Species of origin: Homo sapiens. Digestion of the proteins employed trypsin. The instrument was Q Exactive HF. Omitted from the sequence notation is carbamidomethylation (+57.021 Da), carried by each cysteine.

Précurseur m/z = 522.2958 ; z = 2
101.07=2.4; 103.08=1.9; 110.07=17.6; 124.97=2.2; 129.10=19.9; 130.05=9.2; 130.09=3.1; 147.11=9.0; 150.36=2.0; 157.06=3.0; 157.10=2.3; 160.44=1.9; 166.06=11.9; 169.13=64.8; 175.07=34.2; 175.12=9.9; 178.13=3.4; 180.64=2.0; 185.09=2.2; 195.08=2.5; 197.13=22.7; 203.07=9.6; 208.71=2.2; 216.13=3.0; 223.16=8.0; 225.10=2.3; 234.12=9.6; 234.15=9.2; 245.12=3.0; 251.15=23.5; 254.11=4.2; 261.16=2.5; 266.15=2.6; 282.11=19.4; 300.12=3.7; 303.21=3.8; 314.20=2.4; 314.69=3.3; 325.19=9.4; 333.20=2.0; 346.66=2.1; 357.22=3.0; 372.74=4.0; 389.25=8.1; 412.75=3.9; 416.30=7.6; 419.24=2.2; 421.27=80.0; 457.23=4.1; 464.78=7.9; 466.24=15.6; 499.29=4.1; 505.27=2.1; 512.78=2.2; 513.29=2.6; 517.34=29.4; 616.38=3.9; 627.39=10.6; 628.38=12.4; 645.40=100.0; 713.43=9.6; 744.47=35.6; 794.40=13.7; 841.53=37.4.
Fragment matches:
m/z 101.07: immonium Q
m/z 129.10: y1-H2O
m/z 130.09: y1-NH3
m/z 147.11: y1
m/z 157.10: int(SP-CO)
m/z 169.13: int(PV-CO)
m/z 175.07: a2
m/z 185.09: int(SP)
m/z 197.13: int(PV)
m/z 203.07: b2
m/z 282.11: b3-H2O
m/z 300.12: b3
m/z 303.21: y2
m/z 314.20: y5-H2O 2+
m/z 314.69: y5-NH3 2+
m/z 325.19: int(PVQ)
m/z 372.74: y6 2+
m/z 412.75: y7-NH3 2+
m/z 416.30: y3
m/z 421.27: y7 2+
m/z 464.78: y8 2+
m/z 499.29: int(QTIR)
m/z 513.29: precursor-H2O 2+
m/z 627.39: y5-H2O
m/z 628.38: y5-NH3
m/z 645.40: y5
m/z 744.47: y6
m/z 841.53: y7
Match: DSPVQTIRK - 99%
Mods: none | Molecular formula: C44H78N14O15 | Monoisotopic mass: 1042.5771 Da | Share of listed intensity explained: 69% | Bond coverage: 7 of 8 | Protein: Alanine--glyoxylate aminotransferase 2, mitochondrial (AGXT2, Q9BYV1) | Position in protein: 243-251